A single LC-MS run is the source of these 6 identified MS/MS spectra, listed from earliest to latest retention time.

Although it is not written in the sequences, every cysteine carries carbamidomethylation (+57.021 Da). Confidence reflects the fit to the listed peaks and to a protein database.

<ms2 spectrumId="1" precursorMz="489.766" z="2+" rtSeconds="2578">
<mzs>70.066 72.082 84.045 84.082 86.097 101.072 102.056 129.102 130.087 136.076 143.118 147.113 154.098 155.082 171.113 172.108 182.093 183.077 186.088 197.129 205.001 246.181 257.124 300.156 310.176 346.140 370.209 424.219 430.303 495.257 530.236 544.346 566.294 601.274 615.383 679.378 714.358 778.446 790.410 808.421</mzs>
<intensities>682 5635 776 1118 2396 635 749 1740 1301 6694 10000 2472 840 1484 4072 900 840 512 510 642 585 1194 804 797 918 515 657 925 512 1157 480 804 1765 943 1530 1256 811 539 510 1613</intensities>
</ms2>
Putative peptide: AVELAANYK
P(correct): 99%
Assignments: 72.082 V immonium, 84.045 E-H2O immonium, 84.082 K-NH3 immonium, 86.097 L/I immonium, 102.056 E immonium, 129.102 y1-H2O+, 130.087 y1-NH3+, 136.076 Y immonium, 143.118 a2+, 147.113 y1+, 171.113 b2+, 186.088 internal AN, 257.124 internal AAN, 300.156 b3+, 310.176 y2+, 370.209 internal LAAN, 424.219 y3+, 495.257 y4+, 566.294 y5+, 679.378 y6+, 790.410 y7-H2O+, 808.421 y7+

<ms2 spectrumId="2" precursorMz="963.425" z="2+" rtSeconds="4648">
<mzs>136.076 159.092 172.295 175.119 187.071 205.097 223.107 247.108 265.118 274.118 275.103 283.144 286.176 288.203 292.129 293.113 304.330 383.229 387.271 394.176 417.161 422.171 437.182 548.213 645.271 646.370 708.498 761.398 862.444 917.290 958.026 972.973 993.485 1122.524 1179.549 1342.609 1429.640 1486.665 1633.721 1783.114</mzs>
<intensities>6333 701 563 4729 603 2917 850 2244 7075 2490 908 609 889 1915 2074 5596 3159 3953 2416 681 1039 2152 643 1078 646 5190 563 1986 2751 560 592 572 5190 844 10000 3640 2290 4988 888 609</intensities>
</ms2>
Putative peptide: EYFGSYGEMTDCVVIR
P(correct): 99%
Assignments: 136.076 Y immonium, 175.119 y1+, 187.071 internal GE, 205.097 internal FG, 265.118 a2+, 274.118 internal FGS-H2O, 275.103 b2-H2O+, 288.203 y2+, 292.129 internal FGS, 293.113 b2+, 387.271 y3+, 422.171 b3-H2O+, 646.370 y5+, 761.398 y6+, 862.444 y7+, 993.485 y8+, 1122.524 y9+, 1179.549 y10+, 1342.609 y11+, 1429.640 y12+, 1486.665 y13+, 1633.721 y14+

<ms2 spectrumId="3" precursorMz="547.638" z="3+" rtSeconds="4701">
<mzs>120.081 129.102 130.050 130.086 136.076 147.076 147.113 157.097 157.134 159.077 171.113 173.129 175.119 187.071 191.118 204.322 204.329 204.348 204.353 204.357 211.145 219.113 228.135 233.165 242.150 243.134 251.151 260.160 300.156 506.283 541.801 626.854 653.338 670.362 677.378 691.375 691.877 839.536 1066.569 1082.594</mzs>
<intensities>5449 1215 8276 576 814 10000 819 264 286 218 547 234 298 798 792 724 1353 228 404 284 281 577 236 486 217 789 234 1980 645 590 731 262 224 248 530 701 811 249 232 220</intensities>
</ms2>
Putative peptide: RRLEDEIVALGELQ
P(correct): 90%
Assignments: 130.050 y1-NH3+, 147.076 y1+, 159.077 internal GE-CO, 171.113 internal VA, 187.071 internal GE, 242.150 y2-H2O+, 243.134 y2-NH3+, 260.160 y2+, 300.156 internal LGE, 506.283 b8++, 541.801 b9++, 626.854 b11++, 653.338 b5-NH3+, 670.362 b5+, 691.375 b12++, 691.877 b12++ 13C, 1082.594 b9+

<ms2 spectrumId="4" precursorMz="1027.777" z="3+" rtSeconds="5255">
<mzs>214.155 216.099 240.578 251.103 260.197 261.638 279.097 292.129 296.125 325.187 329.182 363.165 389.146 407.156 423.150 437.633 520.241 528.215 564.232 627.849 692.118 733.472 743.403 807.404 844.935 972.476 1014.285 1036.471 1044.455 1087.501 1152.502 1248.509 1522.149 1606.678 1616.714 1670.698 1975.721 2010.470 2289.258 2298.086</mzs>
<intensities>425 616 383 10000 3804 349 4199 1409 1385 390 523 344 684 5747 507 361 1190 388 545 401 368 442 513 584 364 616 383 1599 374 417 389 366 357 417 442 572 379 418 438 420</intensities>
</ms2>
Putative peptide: DYQLTNIDDGYLCLMDDGGDM(+15.99)REDLK
P(correct): 90%
Assignments: 216.099 internal TN, 251.103 a2+, 260.197 y2+, 279.097 b2+, 292.129 internal YQ, 329.182 internal LTN, 389.146 b3-H2O+, 407.156 b3+, 520.241 b4+, 743.403 y6-CH4SO+, 807.404 y6+, 972.476 y9-CH4SO+, 1036.471 y9+, 1087.501 y10-CH4SO+, 1248.509 y11-H2O+, 1606.678 y14-CH4SO+

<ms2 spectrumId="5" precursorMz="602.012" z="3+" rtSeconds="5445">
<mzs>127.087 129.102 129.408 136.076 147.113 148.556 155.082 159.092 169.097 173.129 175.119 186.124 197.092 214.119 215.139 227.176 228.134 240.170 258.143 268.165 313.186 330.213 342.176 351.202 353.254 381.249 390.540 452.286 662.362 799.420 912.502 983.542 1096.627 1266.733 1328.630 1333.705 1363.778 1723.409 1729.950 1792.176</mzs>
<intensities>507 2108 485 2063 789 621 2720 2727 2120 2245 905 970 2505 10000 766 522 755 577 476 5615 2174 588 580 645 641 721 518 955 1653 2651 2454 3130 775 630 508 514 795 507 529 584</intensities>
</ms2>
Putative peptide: VNVQPGLIALHTLWSR
P(correct): 99%
Assignments: 127.087 internal PG-CO, 155.082 internal PG, 159.092 W immonium, 175.119 y1+, 186.124 a2+, 197.092 b2-NH3+, 214.119 b2+, 215.139 internal TL, 227.176 internal LI, 228.134 internal VQ, 268.165 internal PGL, 313.186 b3+, 342.176 internal NVQ, 381.249 internal PGLI, 452.286 internal PGLIA, 662.362 y5+, 799.420 y6+, 912.502 y7+, 983.542 y8+, 1096.627 y9+, 1266.733 y11+, 1363.778 y12+

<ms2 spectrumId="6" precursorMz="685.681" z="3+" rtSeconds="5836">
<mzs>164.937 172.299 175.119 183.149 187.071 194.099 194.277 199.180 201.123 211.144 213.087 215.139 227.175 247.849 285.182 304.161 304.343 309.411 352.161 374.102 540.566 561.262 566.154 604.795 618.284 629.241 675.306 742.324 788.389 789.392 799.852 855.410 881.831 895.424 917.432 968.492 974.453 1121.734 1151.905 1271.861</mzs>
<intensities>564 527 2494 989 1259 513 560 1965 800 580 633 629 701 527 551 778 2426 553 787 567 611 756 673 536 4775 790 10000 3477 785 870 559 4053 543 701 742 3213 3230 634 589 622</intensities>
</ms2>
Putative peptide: DPETEGIILIGEIGGGAEER
P(correct): 99%
Assignments: 175.119 y1+, 187.071 internal EG, 199.180 internal II-CO, 213.087 b2+, 227.175 internal II, 304.161 y2+, 561.262 y5+, 618.284 y6+, 629.241 b6+, 675.306 y7+, 742.324 b7+, 788.389 y8+, 855.410 b8+, 917.432 y9+, 968.492 b9+, 974.453 y10+

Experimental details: Cleaved with trypsin. The mass spectrometer used for acquisition was Q Exactive.